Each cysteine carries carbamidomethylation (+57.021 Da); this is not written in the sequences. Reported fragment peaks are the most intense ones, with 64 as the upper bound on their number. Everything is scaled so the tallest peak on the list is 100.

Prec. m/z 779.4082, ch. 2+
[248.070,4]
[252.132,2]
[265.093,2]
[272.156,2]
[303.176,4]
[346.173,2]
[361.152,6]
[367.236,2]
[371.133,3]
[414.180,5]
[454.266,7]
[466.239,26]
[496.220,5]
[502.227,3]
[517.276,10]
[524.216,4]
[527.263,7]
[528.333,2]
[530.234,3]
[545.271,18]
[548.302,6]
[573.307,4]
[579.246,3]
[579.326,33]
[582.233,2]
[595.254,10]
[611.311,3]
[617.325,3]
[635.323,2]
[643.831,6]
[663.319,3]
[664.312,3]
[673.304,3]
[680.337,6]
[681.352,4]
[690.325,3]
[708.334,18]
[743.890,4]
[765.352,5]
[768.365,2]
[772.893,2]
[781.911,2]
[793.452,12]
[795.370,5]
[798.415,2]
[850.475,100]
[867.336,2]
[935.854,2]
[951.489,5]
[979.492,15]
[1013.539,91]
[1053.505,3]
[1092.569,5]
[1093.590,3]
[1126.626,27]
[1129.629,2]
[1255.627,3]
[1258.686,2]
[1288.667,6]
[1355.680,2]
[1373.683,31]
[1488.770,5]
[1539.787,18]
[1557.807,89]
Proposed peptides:
#1 ALSCLYGK[+86.0368]IYQR | 0.90
Modified residues: hydroxyisobutyrylation on K8 | Formula: C70H112N18O20S | Monoisotopic mass: 1556.8021 Da | Share of listed intensity explained: 82% | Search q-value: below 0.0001 | From protein: Kynurenine--oxoglutarate transaminase 3 (Kyat3, Q71RI9) | Location: 110-121 | Taxon: Mus musculus | Neutral mass: 1556.802 Da | Order not shown by the fragments: Q11-R12
Marked peaks: 850.475 y6, 1013.539 y7, 1557.807 parent, 579.326 y4, 1373.683 y10, 1126.626 y8, 466.239 y3, 545.271 b5, 708.334 b6, 979.492 b8, 793.452 y5, 517.276 a5, 527.263 b5-H2O, 680.337 a6, 548.302 internal LYGK[+86.0368], 643.831 y9++, 361.152 internal LSC, 414.180 b4-H2O, 1092.569 b9, 951.489 a8, 765.352 b7, 303.176 y2, 743.890 y11++, 524.216 internal SCLY, 248.070 internal SC, 1255.627 b10, 690.325 b6-H2O, 1355.680 y10-H2O, 635.323 y9-NH3++, 272.156 b3

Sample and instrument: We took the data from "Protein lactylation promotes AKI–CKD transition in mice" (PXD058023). Organism of origin: Mus musculus. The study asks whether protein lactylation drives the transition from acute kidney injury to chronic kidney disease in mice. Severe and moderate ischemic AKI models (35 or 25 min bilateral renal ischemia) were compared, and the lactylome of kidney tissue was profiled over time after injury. Sample details: material: kidney. The sample was digested using trypsin. Instrument of acquisition: timsTOF Pro. Fragments with a clear isotope pattern were recalculated as singly charged ions.